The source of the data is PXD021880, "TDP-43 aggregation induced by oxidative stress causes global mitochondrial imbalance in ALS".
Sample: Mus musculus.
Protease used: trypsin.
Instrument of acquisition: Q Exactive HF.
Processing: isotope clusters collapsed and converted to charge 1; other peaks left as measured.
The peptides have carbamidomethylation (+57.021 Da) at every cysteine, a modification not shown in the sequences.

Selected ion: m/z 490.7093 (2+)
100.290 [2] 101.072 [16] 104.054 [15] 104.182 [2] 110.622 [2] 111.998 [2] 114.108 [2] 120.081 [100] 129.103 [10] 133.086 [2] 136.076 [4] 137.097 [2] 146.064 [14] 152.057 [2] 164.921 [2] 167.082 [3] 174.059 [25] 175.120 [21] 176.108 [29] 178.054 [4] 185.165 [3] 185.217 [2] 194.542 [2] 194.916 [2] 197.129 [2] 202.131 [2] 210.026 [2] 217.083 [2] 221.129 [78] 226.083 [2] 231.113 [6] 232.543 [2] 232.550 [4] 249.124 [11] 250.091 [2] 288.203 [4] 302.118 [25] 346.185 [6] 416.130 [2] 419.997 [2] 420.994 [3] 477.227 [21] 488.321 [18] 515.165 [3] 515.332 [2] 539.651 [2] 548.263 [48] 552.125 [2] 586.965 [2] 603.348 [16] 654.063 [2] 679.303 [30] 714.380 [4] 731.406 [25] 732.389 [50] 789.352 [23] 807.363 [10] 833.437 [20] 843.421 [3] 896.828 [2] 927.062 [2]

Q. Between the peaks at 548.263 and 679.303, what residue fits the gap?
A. The gap amounts to 131.040; the matching residue is methionine (M) at residue mass 131.040.

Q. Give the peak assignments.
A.
101.072: immonium Q
104.054: immonium M
146.064: a1
174.059: b1
175.120: y1
302.118: b2
346.185: y3
416.130: b3-NH3
477.227: y4
548.263: y5
679.303: y6
807.363: y7

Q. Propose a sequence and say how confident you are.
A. [+42.0106]-MQMAMNGR [0.99]